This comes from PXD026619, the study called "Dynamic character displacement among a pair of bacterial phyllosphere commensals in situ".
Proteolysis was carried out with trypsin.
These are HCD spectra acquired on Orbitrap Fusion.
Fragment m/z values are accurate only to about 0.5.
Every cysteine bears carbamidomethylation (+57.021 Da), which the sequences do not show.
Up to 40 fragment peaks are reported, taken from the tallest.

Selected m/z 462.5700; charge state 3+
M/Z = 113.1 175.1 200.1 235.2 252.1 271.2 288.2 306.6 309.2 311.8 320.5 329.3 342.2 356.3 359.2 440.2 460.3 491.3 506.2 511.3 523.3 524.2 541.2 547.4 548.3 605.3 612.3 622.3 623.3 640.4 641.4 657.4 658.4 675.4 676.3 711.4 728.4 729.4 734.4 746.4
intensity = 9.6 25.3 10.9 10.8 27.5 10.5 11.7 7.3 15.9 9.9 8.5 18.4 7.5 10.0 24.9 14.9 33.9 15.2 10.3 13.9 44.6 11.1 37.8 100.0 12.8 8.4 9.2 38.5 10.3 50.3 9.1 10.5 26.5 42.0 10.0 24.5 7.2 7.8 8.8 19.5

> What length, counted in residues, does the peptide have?
It has 13 residues.

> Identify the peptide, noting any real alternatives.
NHGMTVAQSTALR - firm, 99%

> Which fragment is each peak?
y1+ at 175.1, b2+ at 252.1, y2-NH3+ or b5++ at 271.2, y2+ at 288.2, b3+ at 309.2, b6-H2O++ at 311.8, y6-H2O++ at 329.3, y3-NH3+ at 342.2, b7++ at 356.3, y3+ at 359.2, b4+ at 440.2, y4+ at 460.3, b5-H2O+ at 523.3, b5+ at 541.2, y5+ at 547.4, y5+ isotope at 548.3, b6-H2O+ at 622.3, b6-H2O+ isotope at 623.3, b6+ at 640.4, b6+ isotope at 641.4, y6-H2O+ at 657.4, y6-NH3+ at 658.4, y6+ at 675.4, y6+ isotope at 676.3, b7+ at 711.4, y7-H2O+ at 728.4, y7-NH3+ at 729.4, y7+ at 746.4